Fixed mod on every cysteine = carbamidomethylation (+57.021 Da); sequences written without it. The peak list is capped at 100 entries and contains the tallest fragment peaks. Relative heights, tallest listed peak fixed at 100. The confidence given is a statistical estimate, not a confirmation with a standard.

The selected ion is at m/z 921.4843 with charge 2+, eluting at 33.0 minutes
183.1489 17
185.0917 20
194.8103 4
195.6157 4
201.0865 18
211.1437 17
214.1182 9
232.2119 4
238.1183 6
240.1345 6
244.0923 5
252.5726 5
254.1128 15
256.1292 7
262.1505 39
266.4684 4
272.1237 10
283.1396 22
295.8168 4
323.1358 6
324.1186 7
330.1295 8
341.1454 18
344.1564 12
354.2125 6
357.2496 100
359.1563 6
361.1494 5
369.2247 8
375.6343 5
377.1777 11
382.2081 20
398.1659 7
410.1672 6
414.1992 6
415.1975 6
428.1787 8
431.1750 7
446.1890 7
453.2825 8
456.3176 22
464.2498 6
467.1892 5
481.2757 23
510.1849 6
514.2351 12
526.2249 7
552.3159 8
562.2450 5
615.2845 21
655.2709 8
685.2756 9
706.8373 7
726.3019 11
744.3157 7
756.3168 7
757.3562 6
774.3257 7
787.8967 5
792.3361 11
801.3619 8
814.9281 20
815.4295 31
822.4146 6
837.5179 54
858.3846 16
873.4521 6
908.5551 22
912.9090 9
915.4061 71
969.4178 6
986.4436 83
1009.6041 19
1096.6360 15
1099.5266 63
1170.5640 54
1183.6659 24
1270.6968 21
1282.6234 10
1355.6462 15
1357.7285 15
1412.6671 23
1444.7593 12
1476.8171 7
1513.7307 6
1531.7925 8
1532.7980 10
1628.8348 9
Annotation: 357.2496 -> y3; 837.5179 -> y8; 815.4295 -> y17(2+) 13C; 1183.6659 -> y12; 481.2757 -> internal PANVV; 908.5551 -> y9; 283.1396 -> internal PAN; 456.3176 -> y4; 1270.6968 -> y13; 382.2081 -> internal PANV; 814.9281 -> y17(2+); 1009.6041 -> y10; 254.1128 -> internal PSS-H2O; 1357.7285 -> y14; 1096.6360 -> y11; 1444.7593 -> y15; 1532.7980 -> y16 13C; 272.1237 -> internal PSS; 1628.8348 -> y17; 214.1182 -> b3; 1531.7925 -> y16; 256.1292 -> internal APS; 446.1890 -> internal PSSSS; 240.1345 -> internal AAP; 359.1563 -> internal PSSS; 238.1183 -> internal APS-H2O
Sequences that fit:
#1 AAAPSSSSSSTAPANVVPIK (prob. 0.99)
Modifications: none
Monoisotopic mass: 1840.9531 Da
Mass error: +0.5 ppm
Share of listed intensity explained: 39%
Source protein: Acetyl-CoA hydrolase (CTHT_0015140, G0S1X1)
Position in protein: 676-695
Species: Chaetomium thermophilum
Peptide ends: one end was not made by the enzyme
Order not shown by the fragments: P13-V16, P18-K20

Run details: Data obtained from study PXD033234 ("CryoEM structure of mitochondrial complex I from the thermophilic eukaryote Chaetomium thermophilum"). The sample originates from Thermochaetoides thermophila. Sample details: material: purified mitochondrial complex I. Protein digestion was performed with trypsin. MS/MS on Orbitrap Fusion Lumos, fragmentation by HCD.